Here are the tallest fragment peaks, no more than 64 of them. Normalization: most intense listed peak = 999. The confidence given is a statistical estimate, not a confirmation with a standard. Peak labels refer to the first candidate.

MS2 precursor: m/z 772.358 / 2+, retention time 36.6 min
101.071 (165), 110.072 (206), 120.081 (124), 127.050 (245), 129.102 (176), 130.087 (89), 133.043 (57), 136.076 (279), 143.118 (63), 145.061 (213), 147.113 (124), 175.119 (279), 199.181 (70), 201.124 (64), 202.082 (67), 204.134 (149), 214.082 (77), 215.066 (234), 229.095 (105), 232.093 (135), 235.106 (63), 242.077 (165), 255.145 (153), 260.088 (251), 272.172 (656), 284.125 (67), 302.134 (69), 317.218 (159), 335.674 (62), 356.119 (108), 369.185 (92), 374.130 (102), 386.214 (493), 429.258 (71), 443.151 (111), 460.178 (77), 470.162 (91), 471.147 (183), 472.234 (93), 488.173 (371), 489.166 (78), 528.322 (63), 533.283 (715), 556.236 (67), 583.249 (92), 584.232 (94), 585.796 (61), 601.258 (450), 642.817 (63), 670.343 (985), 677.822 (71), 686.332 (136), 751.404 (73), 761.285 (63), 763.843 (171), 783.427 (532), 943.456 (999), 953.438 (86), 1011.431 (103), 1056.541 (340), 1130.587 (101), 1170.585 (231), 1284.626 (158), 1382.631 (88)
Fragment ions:
- 175.119: y1
- 272.172: y2
- 386.214: y3
- 533.283: y4
- 670.343: y5
- 783.427: y6
- 943.456: y7
- 472.234: y7++
- 1056.541: y8
- 1170.585: y9
- 585.796: y9++
- 1284.626: y10
- 642.817: y10++
- 686.332: y11++
- 260.088: b2
- 374.130: b3
- 488.173: b4
- 601.258: b5
- 761.285: b6
- 1011.431: b8
- 255.145: y2-NH3
- 369.185: y3-NH3
- 677.822: y11-NH3++
- 242.077: b2-H2O
- 356.119: b3-H2O
- 470.162: b4-H2O
- 471.147: b4-NH3
- 583.249: b5-H2O
- 584.232: b5-NH3
- 145.061: a1
- 232.093: a2
- 460.178: a4
- 763.843: precursor-NH3++
- 202.082: int SN
- 229.095: int NN
- 110.072: imm(H)
- 120.081: imm(F)
- 133.043: imm(C(cam))
ID: (cam)-DSNNLC(cam)LHFNPR (65%); or D(cam)SNNLC(cam)LHFNPR (25%)
The doubt is over which residue is modified.

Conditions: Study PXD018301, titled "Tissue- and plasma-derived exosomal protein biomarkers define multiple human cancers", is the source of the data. The study's record names Homo sapiens and Mus musculus. Experimental condition: strain: 4T1 (breast cancer cell line); material: exosomes from cell culture supernatant; extract: sequential ultracentrifugation, tryptic digest. Protease for the digest: trypsin. Fragmentation: HCD.